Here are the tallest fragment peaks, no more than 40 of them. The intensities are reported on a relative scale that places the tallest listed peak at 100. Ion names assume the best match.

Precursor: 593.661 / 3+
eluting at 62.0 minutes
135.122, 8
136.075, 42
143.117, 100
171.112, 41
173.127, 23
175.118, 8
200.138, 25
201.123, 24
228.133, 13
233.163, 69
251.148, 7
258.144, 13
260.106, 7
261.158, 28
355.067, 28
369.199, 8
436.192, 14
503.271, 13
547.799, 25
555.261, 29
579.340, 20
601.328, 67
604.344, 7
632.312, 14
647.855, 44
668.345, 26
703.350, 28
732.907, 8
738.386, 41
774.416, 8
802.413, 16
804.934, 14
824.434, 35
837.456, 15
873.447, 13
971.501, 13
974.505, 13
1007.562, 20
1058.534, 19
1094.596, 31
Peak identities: a2+ 143.117, b2+ 171.112, int(LS-CO) 173.127, y1+ 175.118, a3+ 200.138, int(LS) 201.123, b3+ 228.133, int(LGS) 258.144, y10++ 547.799, y5+ 601.328, y11++ 604.344, y12++ 647.855, y14++ 732.907, y6+ 738.386, y16++ 804.934, y7+ 837.456, y9+ 1007.562, y10+ 1094.596
Assignment: GLGSGLSLSGLVHPELSR
Probability: 0.99
Modifications: none | Cleavages seen: 11 of 17 | Residues the ladder does not order: G1-L2, G5-L6, G10-L11, P14-S17

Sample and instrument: Organism: Homo sapiens. Lysis, acetone precipitation, two-step trypsin digestion, high-pH fractionation into 8 fractions, nano-LC (3 h gradient, C18) on an Orbitrap mass spectrometer, MaxQuant SILAC quantification. Conditions of this sample: run type: fraction series; material: primary fibroblasts, quiescent; genotype: mixed 1:1: Atg5 knockout and wild type with vector; method: SILAC 13C6 Arg/Lys heavy (wild type) vs light (Atg5-/-), high-pH fractionation, Q Exactive; silac mix: heavy wild type plus vector, light Atg5-/-; fraction: fraction 6. Acquired with HCD fragmentation.